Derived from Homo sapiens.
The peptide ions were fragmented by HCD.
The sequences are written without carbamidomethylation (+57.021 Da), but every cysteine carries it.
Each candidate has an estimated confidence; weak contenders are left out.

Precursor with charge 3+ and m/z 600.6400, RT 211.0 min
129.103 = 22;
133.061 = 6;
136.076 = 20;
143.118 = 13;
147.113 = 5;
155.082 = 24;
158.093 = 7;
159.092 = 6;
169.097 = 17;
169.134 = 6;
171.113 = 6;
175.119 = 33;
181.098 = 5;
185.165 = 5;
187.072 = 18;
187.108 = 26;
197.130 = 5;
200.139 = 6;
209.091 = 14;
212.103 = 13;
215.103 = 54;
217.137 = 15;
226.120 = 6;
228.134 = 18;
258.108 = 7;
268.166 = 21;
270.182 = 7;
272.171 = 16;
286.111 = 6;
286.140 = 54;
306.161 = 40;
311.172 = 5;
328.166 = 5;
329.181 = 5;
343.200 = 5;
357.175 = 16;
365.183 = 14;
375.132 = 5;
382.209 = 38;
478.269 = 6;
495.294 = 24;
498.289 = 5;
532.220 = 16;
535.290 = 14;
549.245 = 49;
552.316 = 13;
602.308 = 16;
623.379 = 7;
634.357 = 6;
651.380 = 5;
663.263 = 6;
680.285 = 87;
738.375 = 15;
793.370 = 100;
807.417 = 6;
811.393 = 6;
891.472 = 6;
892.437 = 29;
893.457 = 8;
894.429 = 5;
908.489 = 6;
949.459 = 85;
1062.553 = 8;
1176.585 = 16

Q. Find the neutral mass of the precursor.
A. Taking the proton mass 1.00728 off the m/z and then multiplying by 3 gives 1798.898 Da.

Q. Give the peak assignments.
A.
175.119 → y1 +R
306.161 → y2 +M
549.245 → y4 +NE
680.285 → y5 +M
793.370 → y6 +I
892.437 → y7 +V
949.459 → y8 +G
1062.553 → y9 +L
1176.585 → y10 +N
215.103 → b2 +VD
286.140 → b3 +A
357.175 → b4 +A
738.375 → b8
908.489 → b10 +LG
158.093 → y1-NH3
532.220 → y4-NH3
663.263 → y5-NH3
187.108 → a2
329.181 → a4
143.118 → GL-CO internal
155.082 → PG internal
169.097 → AP internal
171.113 → GL internal
187.072 → DA internal
200.139 → LN-CO internal
226.120 → APG internal
228.134 → LN internal
258.108 → DAA internal
268.166 → PGL internal
270.182 → LGV internal
375.132 → MNE internal
382.209 → PGLN internal
495.294 → PGLNL internal
552.316 → PGLNLG internal

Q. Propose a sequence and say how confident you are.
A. VDAAPGLNLGVIMNEMR - probable, 90%

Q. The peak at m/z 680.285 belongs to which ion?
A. At m/z 680.285 the ion is y5, which denotes the last 5 residues (MNEMR), charge 1+.

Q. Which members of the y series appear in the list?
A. y1, y2, y4, y5, y6, y7, y8, y9 and y10.

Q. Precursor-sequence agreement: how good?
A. The error is -4.9 ppm, given a calculated m/z of 600.6429.

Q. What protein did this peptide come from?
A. Keratin, type I cytoskeletal 20 (KRT20, P35900), residues 227 to 243.